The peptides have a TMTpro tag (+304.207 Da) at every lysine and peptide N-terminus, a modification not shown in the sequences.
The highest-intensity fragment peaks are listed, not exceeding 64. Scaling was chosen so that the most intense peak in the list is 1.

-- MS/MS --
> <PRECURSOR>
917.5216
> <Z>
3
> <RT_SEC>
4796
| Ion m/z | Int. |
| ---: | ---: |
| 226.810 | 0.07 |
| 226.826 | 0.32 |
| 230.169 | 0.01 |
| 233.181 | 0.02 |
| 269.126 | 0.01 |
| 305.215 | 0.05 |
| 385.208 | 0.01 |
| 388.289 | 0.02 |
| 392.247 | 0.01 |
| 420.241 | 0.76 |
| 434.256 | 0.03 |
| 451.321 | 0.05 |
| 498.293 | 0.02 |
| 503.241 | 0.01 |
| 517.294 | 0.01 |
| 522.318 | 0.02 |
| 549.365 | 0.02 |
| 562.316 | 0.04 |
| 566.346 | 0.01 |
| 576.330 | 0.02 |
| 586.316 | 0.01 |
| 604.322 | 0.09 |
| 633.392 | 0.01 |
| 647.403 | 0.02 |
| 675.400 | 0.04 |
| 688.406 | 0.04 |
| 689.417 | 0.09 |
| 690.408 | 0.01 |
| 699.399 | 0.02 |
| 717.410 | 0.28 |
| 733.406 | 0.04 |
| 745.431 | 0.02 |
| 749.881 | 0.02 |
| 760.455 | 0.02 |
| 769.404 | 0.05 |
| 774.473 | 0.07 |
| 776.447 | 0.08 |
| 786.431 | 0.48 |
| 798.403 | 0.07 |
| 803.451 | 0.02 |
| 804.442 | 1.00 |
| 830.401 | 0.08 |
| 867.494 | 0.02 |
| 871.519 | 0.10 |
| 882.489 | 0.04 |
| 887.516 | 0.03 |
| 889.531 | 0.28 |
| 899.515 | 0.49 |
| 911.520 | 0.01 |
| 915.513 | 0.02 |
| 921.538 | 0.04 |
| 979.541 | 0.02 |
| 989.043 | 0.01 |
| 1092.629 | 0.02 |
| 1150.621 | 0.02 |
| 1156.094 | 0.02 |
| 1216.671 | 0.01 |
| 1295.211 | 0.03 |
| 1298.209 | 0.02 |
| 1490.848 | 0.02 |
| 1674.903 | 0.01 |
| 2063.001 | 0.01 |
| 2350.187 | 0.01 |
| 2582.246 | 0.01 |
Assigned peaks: {"451.321": "y1 +K", "566.346": "y2 +D", "549.365": "y4++ +KV", "688.406": "y6++ +YD", "1490.848": "y7 +N(deam)", "915.513": "y10++ +PEI", "989.043": "y11++ +F", "434.256": "b1 +E", "562.316": "b2 +Q", "675.400": "b3 +I", "774.473": "b4 +V", "921.538": "b5 +F", "1150.621": "b14++", "647.403": "a3", "911.520": "precursor-H2O+++", "305.215": "tag ion"}
Match: EQIVFPEIN(deam)YDKVDK (prob. 0.85)
Mass error: +2.5 ppm
Bonds covered: 10 of 14
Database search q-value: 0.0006
From protein: Large ribosomal subunit protein uL5 (rplE, Q6MJ25)
Protein positions: 134-148
Species: Bdellovibrio bacteriovorus
Measured neutral mass: 2749.543 Da
Residues whose order the peaks leave open: P6-I8, Y10-D11, K12-V13

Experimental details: The protein sample was treated with trypsin for digestion. The instrument used was Orbitrap Fusion Lumos.